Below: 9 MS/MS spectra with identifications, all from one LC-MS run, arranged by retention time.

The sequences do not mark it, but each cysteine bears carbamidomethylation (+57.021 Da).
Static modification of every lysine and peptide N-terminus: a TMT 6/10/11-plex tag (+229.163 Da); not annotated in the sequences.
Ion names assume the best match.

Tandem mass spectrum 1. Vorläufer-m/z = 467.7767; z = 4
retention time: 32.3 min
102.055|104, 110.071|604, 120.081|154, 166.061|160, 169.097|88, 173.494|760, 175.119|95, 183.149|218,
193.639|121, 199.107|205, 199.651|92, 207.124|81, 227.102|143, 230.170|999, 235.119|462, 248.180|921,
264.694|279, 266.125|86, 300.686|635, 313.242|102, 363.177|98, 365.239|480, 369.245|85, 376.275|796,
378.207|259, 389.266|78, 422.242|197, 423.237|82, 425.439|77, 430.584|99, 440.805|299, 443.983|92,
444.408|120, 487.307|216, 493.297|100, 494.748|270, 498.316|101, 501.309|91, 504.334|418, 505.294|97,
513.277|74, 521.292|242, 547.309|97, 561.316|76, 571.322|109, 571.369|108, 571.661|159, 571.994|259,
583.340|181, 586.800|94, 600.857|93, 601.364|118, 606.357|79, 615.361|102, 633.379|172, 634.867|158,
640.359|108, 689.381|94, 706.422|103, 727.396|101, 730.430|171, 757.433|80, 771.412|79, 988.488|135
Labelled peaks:
* 102.055 = Imm-E
* 120.081 = Imm-F
* 193.639 = b(1)^2
* 230.170 = whole tag
* 300.686 = b(3)^2
* 376.275 = y(1)
* 440.805 = y(3)^2
* 494.748 = b(7)^2
* 498.316 = y(4)^2
* 583.340 = b(3)-NH3
* 606.357 = y(6)^2
* 634.867 = y(7)^2
* 640.359 = b(4)-NH3
* 727.396 = b(5)-NH3
* 988.488 = b(7)
Top hit: RVDGSEDFKK, probability 0.99
PTMs: only the fixed ones; Intensity explained: 32%; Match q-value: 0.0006; From protein: Fibrinogen gamma chain (FGG, A0A8D1JIK3); Protein positions: 224-233; Precursor neutral mass: 1867.078 Da

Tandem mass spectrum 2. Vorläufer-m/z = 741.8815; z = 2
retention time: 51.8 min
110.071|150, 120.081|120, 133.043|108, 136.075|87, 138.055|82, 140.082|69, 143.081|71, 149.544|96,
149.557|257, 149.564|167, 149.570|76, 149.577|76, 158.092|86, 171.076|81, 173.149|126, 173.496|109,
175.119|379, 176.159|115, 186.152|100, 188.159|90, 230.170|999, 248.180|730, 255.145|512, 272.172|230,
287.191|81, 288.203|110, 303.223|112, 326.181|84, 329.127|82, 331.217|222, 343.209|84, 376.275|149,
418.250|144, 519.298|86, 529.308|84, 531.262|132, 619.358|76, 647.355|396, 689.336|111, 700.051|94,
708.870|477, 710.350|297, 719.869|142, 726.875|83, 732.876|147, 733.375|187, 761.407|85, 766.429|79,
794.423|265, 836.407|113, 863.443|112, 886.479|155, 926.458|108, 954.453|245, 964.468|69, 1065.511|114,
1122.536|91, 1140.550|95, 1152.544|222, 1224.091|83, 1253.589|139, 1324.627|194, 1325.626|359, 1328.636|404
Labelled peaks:
* 120.081 = Imm-F
* 133.043 = Imm-C(cam)
* 158.092 = y(1)-NH3
* 175.119 = y(1)
* 230.170 = whole tag
* 255.145 = y(2)-NH3
* 272.172 = y(2)
* 303.223 = a(1)
* 326.181 = y(3)-NH3
* 331.217 = b(1)
* 343.209 = y(3)
* 418.250 = b(2)
* 519.298 = b(3)
* 529.308 = y(5)
* 619.358 = a(4)
* 647.355 = b(4)
* 689.336 = y(6)
* 732.876 = parent-H2O^2
* 733.375 = parent-NH3^2
* 766.429 = a(5)
* 794.423 = b(5)
* 836.407 = y(7)
* 926.458 = a(6)
* 954.453 = b(6)
* 964.468 = y(8)
* 1065.511 = y(9)
* 1122.536 = b(8)-H2O
* 1140.550 = b(8)
* 1152.544 = y(10)
Top hit: TSTQFCVSAPR, probability 0.99
PTMs: only the fixed ones; Intensity explained: 50%; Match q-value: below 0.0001; Precursor neutral mass: 1481.748 Da

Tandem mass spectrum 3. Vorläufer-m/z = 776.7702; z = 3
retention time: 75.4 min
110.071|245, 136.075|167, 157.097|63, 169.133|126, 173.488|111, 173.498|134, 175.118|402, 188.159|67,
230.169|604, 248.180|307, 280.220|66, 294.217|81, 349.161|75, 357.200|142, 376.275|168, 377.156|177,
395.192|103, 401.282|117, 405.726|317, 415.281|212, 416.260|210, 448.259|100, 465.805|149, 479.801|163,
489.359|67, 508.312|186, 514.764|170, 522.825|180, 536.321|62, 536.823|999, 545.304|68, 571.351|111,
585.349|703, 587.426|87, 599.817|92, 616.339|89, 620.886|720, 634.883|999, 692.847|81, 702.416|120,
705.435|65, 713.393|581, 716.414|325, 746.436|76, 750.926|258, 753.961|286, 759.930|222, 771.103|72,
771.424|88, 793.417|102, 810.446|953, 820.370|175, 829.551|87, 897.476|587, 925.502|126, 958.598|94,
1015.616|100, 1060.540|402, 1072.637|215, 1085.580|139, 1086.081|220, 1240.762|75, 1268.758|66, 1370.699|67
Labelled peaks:
* 136.075 = Imm-Y
* 175.118 = y(1)
* 230.169 = whole tag
* 294.217 = b(1)^2
* 357.200 = y(7)^2
* 395.192 = int(PPAE)
* 405.726 = y(8)^2
* 415.281 = b(3)^2
* 416.260 = y(4)
* 479.801 = b(4)^2
* 508.312 = b(5)^2
* 536.823 = b(6)^2
* 545.304 = y(5)
* 585.349 = b(7)^2
* 587.426 = b(1)
* 616.339 = y(6)
* 634.883 = b(8)^2
* 713.393 = y(7)
* 716.414 = b(9)^2
* 750.926 = b(10)-H2O^2
* 759.930 = b(10)^2
* 793.417 = y(8)-NH3
* 810.446 = y(8)
* 829.551 = b(3)
* 897.476 = y(9)
* 958.598 = b(4)
* 1015.616 = b(5)
* 1060.540 = y(10)
* 1072.637 = b(6)
* 1240.762 = a(8)
* 1268.758 = b(8)
* 1370.699 = y(14)
Top hit: KLEEGGPVYSPPAEAAVR, probability 0.99
PTMs: only the fixed ones; Intensity explained: 67%; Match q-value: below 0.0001; Precursor neutral mass: 2327.289 Da

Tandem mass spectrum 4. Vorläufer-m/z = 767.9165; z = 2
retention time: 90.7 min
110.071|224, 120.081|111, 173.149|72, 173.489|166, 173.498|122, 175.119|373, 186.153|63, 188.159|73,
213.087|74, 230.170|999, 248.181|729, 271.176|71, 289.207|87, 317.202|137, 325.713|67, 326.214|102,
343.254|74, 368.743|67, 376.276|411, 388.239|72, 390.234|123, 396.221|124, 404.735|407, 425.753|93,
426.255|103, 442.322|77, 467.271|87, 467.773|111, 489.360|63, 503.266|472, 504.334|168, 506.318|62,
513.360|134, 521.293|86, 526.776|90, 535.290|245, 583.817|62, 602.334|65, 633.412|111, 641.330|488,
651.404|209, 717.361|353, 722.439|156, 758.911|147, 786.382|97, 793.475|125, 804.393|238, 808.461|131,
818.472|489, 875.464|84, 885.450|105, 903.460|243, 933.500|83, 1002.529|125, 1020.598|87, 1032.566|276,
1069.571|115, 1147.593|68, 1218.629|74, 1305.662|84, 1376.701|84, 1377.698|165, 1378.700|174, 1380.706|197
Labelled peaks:
* 175.119 = y(1)
* 230.170 = whole tag
* 271.176 = y(2)-NH3
* 289.207 = a(1)
* 317.202 = b(1)
* 388.239 = b(2)
* 503.266 = b(3)
* 602.334 = b(4)
* 717.361 = b(5)
* 758.911 = parent-H2O^2
* 786.382 = b(6)-H2O
* 804.393 = b(6)
* 818.472 = y(8)
* 875.464 = a(7)
* 885.450 = b(7)-H2O
* 903.460 = b(7)
* 933.500 = y(9)
* 1002.529 = b(8)
* 1032.566 = y(10)
* 1147.593 = y(11)
* 1218.629 = y(12)
Top hit: SADVDSVVSGTLR, probability 0.99
PTMs: only the fixed ones; Intensity explained: 42%; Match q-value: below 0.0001; Precursor neutral mass: 1533.818 Da

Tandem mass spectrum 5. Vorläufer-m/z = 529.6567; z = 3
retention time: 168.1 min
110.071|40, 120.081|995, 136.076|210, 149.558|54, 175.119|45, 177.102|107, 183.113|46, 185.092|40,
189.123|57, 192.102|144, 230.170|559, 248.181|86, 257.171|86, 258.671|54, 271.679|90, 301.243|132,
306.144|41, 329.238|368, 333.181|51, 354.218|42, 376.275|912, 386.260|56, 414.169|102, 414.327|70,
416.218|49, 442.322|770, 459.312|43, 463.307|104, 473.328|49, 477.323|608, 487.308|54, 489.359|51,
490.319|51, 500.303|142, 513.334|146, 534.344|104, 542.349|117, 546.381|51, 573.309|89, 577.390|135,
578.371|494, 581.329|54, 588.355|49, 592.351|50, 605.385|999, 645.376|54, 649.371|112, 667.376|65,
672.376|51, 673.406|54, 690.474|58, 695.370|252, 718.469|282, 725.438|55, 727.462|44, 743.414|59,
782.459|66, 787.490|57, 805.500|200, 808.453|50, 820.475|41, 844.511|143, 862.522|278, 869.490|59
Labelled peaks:
* 120.081 = Imm-F
* 136.076 = Imm-Y
* 230.170 = whole tag
* 301.243 = a(1)
* 306.144 = int(GFT)
* 329.238 = b(1)
* 354.218 = y(4)-H2O^2
* 376.275 = y(1)
* 414.327 = a(2)
* 442.322 = b(2)
* 459.312 = y(2)-H2O
* 477.323 = y(2)
* 577.390 = a(3)
* 578.371 = y(3)
* 605.385 = b(3)
* 690.474 = a(4)
* 718.469 = b(4)
* 725.438 = y(4)
* 782.459 = y(5)
* 787.490 = b(5)-H2O
* 805.500 = b(5)
* 844.511 = b(6)-H2O
* 862.522 = b(6)
* 869.490 = y(6)
Top hit: VLYLSGFTTK, probability 0.99
PTMs: only the fixed ones; Intensity explained: 72%; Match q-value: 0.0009; Precursor neutral mass: 1585.948 Da

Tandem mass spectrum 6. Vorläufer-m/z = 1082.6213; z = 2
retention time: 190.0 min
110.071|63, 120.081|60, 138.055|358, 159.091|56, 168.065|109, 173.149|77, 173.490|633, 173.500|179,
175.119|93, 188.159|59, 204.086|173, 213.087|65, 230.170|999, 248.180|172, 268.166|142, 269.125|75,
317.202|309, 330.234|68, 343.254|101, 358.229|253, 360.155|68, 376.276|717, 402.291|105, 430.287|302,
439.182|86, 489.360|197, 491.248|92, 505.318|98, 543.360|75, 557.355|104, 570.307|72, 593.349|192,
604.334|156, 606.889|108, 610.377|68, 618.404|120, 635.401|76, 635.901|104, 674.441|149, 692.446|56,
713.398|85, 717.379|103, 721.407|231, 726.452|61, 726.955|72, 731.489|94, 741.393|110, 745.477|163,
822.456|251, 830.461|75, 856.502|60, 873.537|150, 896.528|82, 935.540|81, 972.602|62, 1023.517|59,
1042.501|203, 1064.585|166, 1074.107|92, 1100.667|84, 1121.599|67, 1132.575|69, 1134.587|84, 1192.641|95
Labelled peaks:
* 230.170 = whole tag
* 317.202 = b(1)
* 376.276 = y(1)
* 402.291 = a(2)
* 430.287 = b(2)
* 489.360 = y(2)
* 593.349 = b(3)
* 674.441 = y(4)
* 721.407 = b(4)
* 745.477 = y(5)
* 822.456 = b(5)
* 856.502 = y(6)-NH3
* 873.537 = y(6)
* 935.540 = b(6)
* 972.602 = y(7)
* 1064.585 = b(7)
* 1074.107 = parent-NH3^2
* 1100.667 = y(9)
* 1121.599 = b(8)
* 1192.641 = b(9)
Top hit: SIYQTLEGAVQAGQLK, probability 0.99
PTMs: only the fixed ones; Intensity explained: 47%; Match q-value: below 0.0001; Precursor neutral mass: 2163.228 Da

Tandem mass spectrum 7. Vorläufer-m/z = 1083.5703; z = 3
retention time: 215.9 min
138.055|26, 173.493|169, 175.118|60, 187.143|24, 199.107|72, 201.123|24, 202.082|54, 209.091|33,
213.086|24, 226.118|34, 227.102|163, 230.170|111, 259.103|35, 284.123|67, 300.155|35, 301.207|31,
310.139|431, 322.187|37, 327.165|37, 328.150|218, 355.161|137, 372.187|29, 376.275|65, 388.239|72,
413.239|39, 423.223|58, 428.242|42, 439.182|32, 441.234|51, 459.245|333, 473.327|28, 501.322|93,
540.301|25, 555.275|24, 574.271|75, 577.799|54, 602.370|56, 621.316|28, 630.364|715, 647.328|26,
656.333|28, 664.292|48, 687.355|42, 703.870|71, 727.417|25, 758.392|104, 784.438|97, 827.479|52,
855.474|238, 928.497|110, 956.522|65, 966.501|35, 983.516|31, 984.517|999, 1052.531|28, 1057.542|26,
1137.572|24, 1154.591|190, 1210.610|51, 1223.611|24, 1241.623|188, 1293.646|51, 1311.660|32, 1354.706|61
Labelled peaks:
* 175.118 = y(1)
* 199.107 = int(EP-CO)
* 201.123 = int(SL)
* 202.082 = int(NS)
* 209.091 = int(EP-H2O)
* 226.118 = int(PGA)
* 227.102 = int(EP)
* 230.170 = whole tag
* 259.103 = int(NSG)
* 284.123 = int(EPG)
* 300.155 = int(EGL)
* 301.207 = b(1)
* 310.139 = int(PET-H2O)
* 322.187 = y(2)
* 328.150 = int(PET)
* 355.161 = int(EPGA)
* 372.187 = int(NSGL)
* 388.239 = b(2)
* 413.239 = int(LAID)
* 441.234 = y(3)-H2O
* 459.245 = y(3)
* 473.327 = a(3)
* 501.322 = b(3)
* 540.301 = int(PETIV)
* 574.271 = y(4)
* 577.799 = y(10)^2
* 602.370 = a(4)
* 621.316 = y(11)^2
* 630.364 = b(4)
* 687.355 = y(5)
* 727.417 = b(5)
* 758.392 = y(6)
* 784.438 = b(6)
* 827.479 = a(7)
* 855.474 = b(7)
* 928.497 = y(8)
* 956.522 = a(8)
* 966.501 = b(8)-H2O
* 984.517 = b(8)
* 1057.542 = y(9)
* 1137.572 = y(10)-NH3
* 1154.591 = y(10)
* 1210.610 = b(10)
* 1223.611 = y(11)-H2O
* 1241.623 = y(11)
* 1293.646 = b(11)-H2O
* 1311.660 = b(11)
* 1354.706 = y(12)
Top hit: ASLEPGAEPETIVNSGLISPEGLAIDHFR, probability 0.99
PTMs: only the fixed ones; Intensity explained: 88%; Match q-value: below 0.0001; Precursor neutral mass: 3247.689 Da

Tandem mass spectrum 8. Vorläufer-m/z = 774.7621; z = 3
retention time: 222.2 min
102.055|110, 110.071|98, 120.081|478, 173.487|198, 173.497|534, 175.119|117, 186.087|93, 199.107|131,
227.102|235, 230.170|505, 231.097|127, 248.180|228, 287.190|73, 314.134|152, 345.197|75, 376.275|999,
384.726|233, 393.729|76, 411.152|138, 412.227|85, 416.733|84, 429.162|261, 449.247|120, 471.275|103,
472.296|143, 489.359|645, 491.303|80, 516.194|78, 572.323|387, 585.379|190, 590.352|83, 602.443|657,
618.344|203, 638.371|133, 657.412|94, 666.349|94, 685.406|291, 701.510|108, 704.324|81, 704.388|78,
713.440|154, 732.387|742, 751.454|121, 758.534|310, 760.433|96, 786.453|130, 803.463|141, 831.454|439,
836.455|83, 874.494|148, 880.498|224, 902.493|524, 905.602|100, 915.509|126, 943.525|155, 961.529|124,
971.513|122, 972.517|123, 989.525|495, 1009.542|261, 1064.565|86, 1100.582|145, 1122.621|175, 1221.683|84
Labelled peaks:
* 102.055 = Imm-E
* 120.081 = Imm-F
* 199.107 = int(PE-CO)
* 227.102 = int(PE)
* 230.170 = whole tag
* 287.190 = b(1)
* 314.134 = int(SPE)
* 376.275 = y(1)
* 429.162 = int(PESD)
* 471.275 = b(3)
* 489.359 = y(2)
* 590.352 = a(4)
* 602.443 = y(3)
* 618.344 = b(4)
* 701.510 = y(4)
* 704.388 = a(5)
* 732.387 = b(5)
* 758.534 = y(5)
* 803.463 = a(6)
* 831.454 = b(6)
* 874.494 = a(7)
* 902.493 = b(7)
* 905.602 = y(6)
* 961.529 = a(8)
* 971.513 = b(8)-H2O
* 989.525 = b(8)
* 1009.542 = y(17)-H2O^2
Top hit: GPSFNVASPESDFGVLLK, probability 0.99
PTMs: only the fixed ones; Intensity explained: 60%; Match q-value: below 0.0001; Precursor neutral mass: 2321.264 Da
Probably co-isolated: DINITEGQVLEEIVQHVR (3+), giving y(1) 175.119, b(3) 572.323, y(5) 638.371, b(4) 685.406, y(6) 751.454, b(5) 786.453, y(7) 880.498, b(7) 972.517, b(8) 1100.582, y(9) 1122.621

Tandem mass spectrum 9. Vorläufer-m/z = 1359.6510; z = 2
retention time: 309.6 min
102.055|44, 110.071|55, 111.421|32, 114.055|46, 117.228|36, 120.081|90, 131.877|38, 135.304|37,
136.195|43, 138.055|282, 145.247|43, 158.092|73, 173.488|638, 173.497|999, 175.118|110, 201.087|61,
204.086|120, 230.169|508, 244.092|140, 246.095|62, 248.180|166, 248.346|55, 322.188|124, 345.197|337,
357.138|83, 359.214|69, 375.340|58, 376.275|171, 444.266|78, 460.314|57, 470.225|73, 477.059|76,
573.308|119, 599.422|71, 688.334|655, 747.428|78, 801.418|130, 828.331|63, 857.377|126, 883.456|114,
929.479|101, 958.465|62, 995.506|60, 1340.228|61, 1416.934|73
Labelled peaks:
* 102.055 = Imm-E
* 120.081 = Imm-F
* 158.092 = y(1)-NH3
* 175.118 = y(1)
* 230.169 = whole tag
* 244.092 = int(EGG)
* 322.188 = y(2)
* 345.197 = b(1)
* 444.266 = b(2)
* 573.308 = b(3)
* 688.334 = b(4)
* 801.418 = b(5)
* 857.377 = y(7)
* 929.479 = b(6)
Top hit: DVEDLQFTVEDLVEGGEYEFR, probability 0.90
PTMs: only the fixed ones; Intensity explained: 40%; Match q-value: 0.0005; Precursor neutral mass: 2717.287 Da

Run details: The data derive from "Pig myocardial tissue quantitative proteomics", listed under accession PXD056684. This one is from Sus scrofa domesticus. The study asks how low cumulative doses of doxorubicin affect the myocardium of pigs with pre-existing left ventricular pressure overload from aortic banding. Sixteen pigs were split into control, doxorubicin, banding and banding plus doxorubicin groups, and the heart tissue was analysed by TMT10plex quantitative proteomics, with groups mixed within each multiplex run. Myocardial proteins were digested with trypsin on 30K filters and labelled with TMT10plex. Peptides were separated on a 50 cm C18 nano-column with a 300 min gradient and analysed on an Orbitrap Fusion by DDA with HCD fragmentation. Proteins were cut into peptides with trypsin. Fragment spectra were generated by HCD and measured on Orbitrap Fusion.